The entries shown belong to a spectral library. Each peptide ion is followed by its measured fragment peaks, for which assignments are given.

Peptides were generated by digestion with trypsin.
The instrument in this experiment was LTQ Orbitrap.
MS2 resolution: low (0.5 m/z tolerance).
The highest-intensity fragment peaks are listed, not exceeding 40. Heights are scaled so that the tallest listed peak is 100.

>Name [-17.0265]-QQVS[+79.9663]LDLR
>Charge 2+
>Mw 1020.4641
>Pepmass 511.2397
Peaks
[288.24, 100] <y2>
[847.27, 80] <b7>
[683.29, 73] <y5>
[636.32, 59] <b6-H3PO4>
[403.34, 59] <y3>
[493.35, 48]
[733.92, 47]
[339.13, 32] <b3>
[782.38, 32] <y6>
[175.28, 29] <y1>
[502.47, 28] <p-H2O++>
[453.76, 27]
[521.29, 25] <b5-H3PO4>
[618.16, 22]
[619.21, 20]
[627.96, 20]
[391.80, 18] <y6++>
[684.54, 17] <y6-H3PO4>
[613.42, 16]
[522.21, 14]
[504.28, 12]
[240.03, 12] <b2>
[342.69, 12]
[592.30, 12]
[585.33, 11] <y5-H3PO4>
[505.94, 11] <b4>
[501.71, 10]
[452.67, 10]
[395.16, 10]
[438.91, 10]
[520.66, 9]
[494.15, 9]
[734.59, 8]
[710.37, 8]
[343.71, 8]
[674.34, 7]
[808.08, 7]
[396.31, 7]
[369.82, 7]
[848.27, 7] <b7 isotope>
END
Match confidence: 99%

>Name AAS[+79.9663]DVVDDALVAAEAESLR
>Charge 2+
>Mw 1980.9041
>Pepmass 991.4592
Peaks
[846.43, 100] <y8>
[775.48, 50] <y7>
[1038.50, 42] <b11-H3PO4>
[1136.34, 39] <b11>
[704.35, 22] <y6>
[1359.70, 21] <y13>
[847.54, 19] <y8 isotope>
[1109.66, 16] <b12-H3PO4>
[575.46, 16] <y5>
[1039.71, 12]
[1207.43, 11] <b12>
[1137.55, 11]
[1278.45, 11] <b13>
[1407.39, 10] <b14>
[933.53, 10]
[525.33, 9] <b6-H3PO4>
[504.21, 9] <y4>
[1360.72, 9] <y13 isotope>
[1058.58, 8] <y10>
[1059.65, 8]
[826.35, 8] <b9-H3PO4>
[1510.05, 8]
[1260.42, 8] <b13-H2O>
[808.60, 7]
[1279.32, 7] <b13 isotope>
[827.45, 7]
[1118.21, 7]
[1459.21, 7]
[426.23, 6] <b5-H3PO4>
[1037.39, 6] <b10>
[1208.28, 6] <b12 isotope>
[1808.10, 6]
[1710.94, 6]
[853.41, 5] <b8>
[1180.33, 5]
[1380.80, 5] <b15-H3PO4>
[1108.22, 5]
[926.35, 5]
[1440.32, 5]
[1110.61, 5] <b12-H3PO4 isotope>
END
Match confidence: 99%

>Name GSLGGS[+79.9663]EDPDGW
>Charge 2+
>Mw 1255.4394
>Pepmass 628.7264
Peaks
[783.35, 100] <b8>
[570.86, 83]
[474.23, 58] <y4>
[570.25, 36] <b7-H3PO4>
[619.60, 25]
[610.89, 23]
[723.06, 22]
[954.51, 20] <b11-H3PO4>
[704.78, 19]
[456.37, 19]
[995.54, 16] <b10>
[1052.48, 16] <b11>
[429.12, 15]
[697.76, 14]
[695.61, 14]
[843.91, 13]
[618.15, 13]
[878.73, 12]
[754.99, 12]
[359.17, 12] <y3-H2O>
[372.16, 12] <b5>
[761.71, 11]
[942.29, 11] <y8>
[885.35, 11] <y7>
[518.15, 11]
[442.25, 11]
[490.30, 11]
[656.73, 10]
[1073.78, 10]
[460.06, 10]
[508.50, 10]
[667.56, 10]
[340.99, 10]
[561.48, 10]
[792.99, 10]
[385.16, 10]
[716.91, 10]
[487.69, 9]
[665.51, 9]
[804.74, 9]
END
Match confidence: 98%